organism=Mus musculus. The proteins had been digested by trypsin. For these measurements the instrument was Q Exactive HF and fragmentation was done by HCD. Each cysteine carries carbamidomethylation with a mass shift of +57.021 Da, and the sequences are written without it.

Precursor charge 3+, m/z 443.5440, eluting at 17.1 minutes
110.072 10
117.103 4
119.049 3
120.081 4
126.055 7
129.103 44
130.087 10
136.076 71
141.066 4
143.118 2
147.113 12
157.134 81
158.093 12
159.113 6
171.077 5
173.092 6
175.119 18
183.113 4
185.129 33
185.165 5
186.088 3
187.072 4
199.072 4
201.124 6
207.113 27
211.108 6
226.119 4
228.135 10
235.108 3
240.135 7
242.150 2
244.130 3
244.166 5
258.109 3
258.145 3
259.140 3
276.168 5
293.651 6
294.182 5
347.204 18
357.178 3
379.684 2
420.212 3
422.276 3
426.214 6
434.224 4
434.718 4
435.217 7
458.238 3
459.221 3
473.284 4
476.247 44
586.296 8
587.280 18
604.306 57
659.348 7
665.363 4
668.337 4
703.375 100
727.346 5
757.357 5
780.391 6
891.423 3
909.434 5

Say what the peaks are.
imm(F) = 120.08, y1-H2O = 129.10, y1-NH3 = 130.09, imm(Y) = 136.08, y1 = 147.11, a2 = 207.11, b2 = 235.11, y2 = 294.18, y3 = 422.28, y5 = 665.36, y6 = 780.39, y7-H2O = 891.42, y7 = 909.43

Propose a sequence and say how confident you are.
AYNAEDNEKFK
Reliability: very high, 99%
Could also be: n/a